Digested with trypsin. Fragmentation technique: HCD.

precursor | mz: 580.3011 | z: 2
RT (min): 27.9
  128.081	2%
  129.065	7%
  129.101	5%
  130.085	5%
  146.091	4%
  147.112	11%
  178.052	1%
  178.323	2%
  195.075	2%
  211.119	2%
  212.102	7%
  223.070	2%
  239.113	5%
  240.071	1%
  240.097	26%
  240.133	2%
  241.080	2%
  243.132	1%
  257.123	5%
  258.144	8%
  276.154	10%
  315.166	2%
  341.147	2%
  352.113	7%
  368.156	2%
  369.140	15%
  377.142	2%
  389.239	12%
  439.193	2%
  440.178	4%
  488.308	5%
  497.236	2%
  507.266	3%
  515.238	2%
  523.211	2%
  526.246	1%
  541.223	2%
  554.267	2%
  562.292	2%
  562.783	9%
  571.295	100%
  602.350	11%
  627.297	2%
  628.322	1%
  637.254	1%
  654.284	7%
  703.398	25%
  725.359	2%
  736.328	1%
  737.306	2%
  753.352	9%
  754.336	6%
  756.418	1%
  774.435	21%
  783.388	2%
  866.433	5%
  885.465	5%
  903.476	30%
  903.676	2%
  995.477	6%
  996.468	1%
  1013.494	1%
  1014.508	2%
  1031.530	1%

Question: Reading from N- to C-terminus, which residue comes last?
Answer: K (lysine).

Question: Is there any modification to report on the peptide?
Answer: No, there is none to report.

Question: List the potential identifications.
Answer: {"QQEATNVLEK": "99%"}

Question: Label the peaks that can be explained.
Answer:
m/z 147.112: y1
m/z 276.154: y2
m/z 389.239: y3
m/z 488.308: y4
m/z 602.350: y5
m/z 703.398: y6
m/z 774.435: y7
m/z 903.476: y8
m/z 1031.530: y9
m/z 257.123: b2
m/z 1013.494: b9
m/z 129.101: y1-H2O
m/z 130.085: y1-NH3
m/z 258.144: y2-H2O
m/z 756.418: y7-H2O
m/z 885.465: y8-H2O
m/z 1014.508: y9-NH3
m/z 507.266: y9-H2O^2
m/z 239.113: b2-H2O
m/z 240.097: b2-NH3
m/z 368.156: b3-H2O
m/z 369.140: b3-NH3
m/z 439.193: b4-H2O
m/z 440.178: b4-NH3
m/z 541.223: b5-NH3
m/z 654.284: b6-H2O
m/z 753.352: b7-H2O
m/z 754.336: b7-NH3
m/z 866.433: b8-H2O
m/z 995.477: b9-H2O
m/z 996.468: b9-NH3
m/z 571.295: parent-H2O^2
m/z 243.132: int LE
m/z 315.166: int TNV

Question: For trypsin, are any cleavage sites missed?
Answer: No site was missed.